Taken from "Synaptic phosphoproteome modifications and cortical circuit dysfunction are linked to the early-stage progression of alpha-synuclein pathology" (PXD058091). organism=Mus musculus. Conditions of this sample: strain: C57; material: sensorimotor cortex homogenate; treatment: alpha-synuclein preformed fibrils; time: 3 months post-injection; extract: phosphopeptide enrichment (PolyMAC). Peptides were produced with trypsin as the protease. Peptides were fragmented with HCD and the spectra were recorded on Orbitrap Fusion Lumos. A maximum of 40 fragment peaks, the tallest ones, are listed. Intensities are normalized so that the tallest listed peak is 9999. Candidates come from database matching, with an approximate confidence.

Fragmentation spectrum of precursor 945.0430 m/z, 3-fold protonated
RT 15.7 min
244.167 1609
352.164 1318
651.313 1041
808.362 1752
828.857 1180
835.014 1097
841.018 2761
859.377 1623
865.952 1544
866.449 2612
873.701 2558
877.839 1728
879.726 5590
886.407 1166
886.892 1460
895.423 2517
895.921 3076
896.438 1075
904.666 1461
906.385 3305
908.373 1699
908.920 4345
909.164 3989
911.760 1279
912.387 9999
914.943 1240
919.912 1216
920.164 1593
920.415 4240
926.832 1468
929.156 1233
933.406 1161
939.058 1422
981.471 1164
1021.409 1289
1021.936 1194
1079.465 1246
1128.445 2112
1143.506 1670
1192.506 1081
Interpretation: VDHKDVGTEPRS(ph)DDDS(ph)PGDESYPR, probability 90%
Mods: phosphorylation on S12 and phosphorylation on S16
Molecular formula: C109H167N33O52P2
Monoisotopic mass: 2832.0913 Da
Precursor mass error: +5.6 ppm
Intensity explained: 32%
Backbone bonds with an ion: 4 of 23
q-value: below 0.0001
Protein: Lysosomal-trafficking regulator (Lyst, P97412)
Protein's organism: Mus musculus
Precursor neutral mass: 2832.107 Da
Order not shown by the fragments: V1-H3, K4-E9, P10-S16, P17-D19, E20-R24
Marked peaks:
244.167 1609 = ?
352.164 1318 = b3
651.313 1041 = y5
808.362 1752 = ?
828.857 1180 = ?
835.014 1097 = ?
841.018 2761 = ?
859.377 1623 = ?
865.952 1544 = ?
866.449 2612 = ?
873.701 2558 = ?
877.839 1728 = y15-H3PO4++
879.726 5590 = ?
886.407 1166 = ?
886.892 1460 = ?
895.423 2517 = ?
895.921 3076 = ?
896.438 1075 = ?
904.666 1461 = ?
906.385 3305 = ?
908.373 1699 = b16-H3PO4++
908.920 4345 = ?
909.164 3989 = ?
911.760 1279 = ?
912.387 9999 = prec-H3PO4+++
914.943 1240 = ?
919.912 1216 = ?
920.164 1593 = ?
920.415 4240 = y8
926.832 1468 = y15++
929.156 1233 = ?
933.406 1161 = ?
939.058 1422 = ?
981.471 1164 = b9
1021.409 1289 = y18-H3PO4++
1021.936 1194 = ?
1079.465 1246 = ?
1128.445 2112 = y20-H3PO4++
1143.506 1670 = ?
1192.506 1081 = y21-H3PO4++